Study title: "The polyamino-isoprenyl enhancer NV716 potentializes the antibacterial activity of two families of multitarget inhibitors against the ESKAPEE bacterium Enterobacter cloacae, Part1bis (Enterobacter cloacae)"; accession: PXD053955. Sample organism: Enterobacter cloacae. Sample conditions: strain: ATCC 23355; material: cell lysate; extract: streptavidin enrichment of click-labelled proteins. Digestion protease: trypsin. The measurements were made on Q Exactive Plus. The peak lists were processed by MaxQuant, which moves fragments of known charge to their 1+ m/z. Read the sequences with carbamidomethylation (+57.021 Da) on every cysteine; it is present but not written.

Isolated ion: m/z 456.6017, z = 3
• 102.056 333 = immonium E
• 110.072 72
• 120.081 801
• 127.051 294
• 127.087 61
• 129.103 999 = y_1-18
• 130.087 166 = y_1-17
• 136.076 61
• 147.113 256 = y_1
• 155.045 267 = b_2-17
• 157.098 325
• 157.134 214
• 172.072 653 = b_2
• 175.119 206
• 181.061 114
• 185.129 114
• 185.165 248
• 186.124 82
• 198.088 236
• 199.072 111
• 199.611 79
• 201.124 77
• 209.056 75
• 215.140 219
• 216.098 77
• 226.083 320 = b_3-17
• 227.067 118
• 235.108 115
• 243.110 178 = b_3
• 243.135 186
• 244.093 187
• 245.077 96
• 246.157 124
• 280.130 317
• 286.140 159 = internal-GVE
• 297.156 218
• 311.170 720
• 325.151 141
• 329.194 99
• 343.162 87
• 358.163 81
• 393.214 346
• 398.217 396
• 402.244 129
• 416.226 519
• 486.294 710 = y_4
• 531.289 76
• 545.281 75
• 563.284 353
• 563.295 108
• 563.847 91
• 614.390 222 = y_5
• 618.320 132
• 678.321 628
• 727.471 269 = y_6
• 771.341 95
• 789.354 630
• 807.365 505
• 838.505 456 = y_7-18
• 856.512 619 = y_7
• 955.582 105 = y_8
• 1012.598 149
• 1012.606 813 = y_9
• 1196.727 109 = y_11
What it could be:
1) GNALGVELKPLEK: 99%
Molecular formula: C61H106N16O19 | Theoretical neutral mass: 1366.7820 Da | Precursor error: +0.9 ppm | Explained intensity: 39% | Cleavages seen: 9 of 12 | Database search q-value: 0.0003 | Measured neutral mass: 1366.783 Da | Order not fixed by the main ion series: G1-N2, P10-E12